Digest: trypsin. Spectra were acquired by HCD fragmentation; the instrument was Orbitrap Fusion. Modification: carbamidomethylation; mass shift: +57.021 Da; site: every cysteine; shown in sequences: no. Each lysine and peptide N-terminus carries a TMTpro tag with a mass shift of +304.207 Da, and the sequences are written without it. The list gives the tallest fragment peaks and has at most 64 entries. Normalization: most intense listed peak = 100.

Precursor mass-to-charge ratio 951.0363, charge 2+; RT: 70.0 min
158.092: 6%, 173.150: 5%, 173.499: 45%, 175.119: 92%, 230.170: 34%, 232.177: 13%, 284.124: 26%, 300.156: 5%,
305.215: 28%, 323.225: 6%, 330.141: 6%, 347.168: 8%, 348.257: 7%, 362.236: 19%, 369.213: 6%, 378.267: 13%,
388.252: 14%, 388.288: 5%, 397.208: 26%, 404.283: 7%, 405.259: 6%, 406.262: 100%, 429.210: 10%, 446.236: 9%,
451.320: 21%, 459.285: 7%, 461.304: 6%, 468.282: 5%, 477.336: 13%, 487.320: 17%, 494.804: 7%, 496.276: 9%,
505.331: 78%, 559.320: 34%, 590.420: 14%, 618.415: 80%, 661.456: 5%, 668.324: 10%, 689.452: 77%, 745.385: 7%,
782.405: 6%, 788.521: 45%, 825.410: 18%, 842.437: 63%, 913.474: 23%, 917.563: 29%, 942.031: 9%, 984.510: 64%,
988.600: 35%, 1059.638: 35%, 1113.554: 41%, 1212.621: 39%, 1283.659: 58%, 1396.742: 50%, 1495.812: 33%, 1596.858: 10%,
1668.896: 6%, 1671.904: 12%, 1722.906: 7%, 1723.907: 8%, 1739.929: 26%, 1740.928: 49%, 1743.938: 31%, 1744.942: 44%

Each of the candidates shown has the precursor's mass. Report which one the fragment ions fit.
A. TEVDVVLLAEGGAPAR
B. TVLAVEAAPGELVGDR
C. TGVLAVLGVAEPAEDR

B, which is TVLAVEAAPGELVGDR. A count of matched b and y ions gives 3 for A, 21 for B and 3 for C.

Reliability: 99%
Fragment matches:
mz,ion
175.119,y1
347.168,y3
446.236,y4
559.320,y5
745.385,y7
842.437,y8
913.474,y9
984.510,y10
1113.554,y11
1212.621,y12
1283.659,y13
1396.742,y14
1495.812,y15
406.262,b1
505.331,b2
618.415,b3
689.452,b4
788.521,b5
917.563,b6
988.600,b7
1059.638,b8
158.092,y1-NH3
330.141,y3-NH3
429.210,y4-NH3
825.410,y8-NH3
487.320,b2-H2O
378.267,a1
477.336,a2
590.420,a3
661.456,a4
942.031,precursor-H2O++
284.124,int PGE
300.156,int AVE
397.208,int PGEL
496.276,int PGELV
305.215,whole tag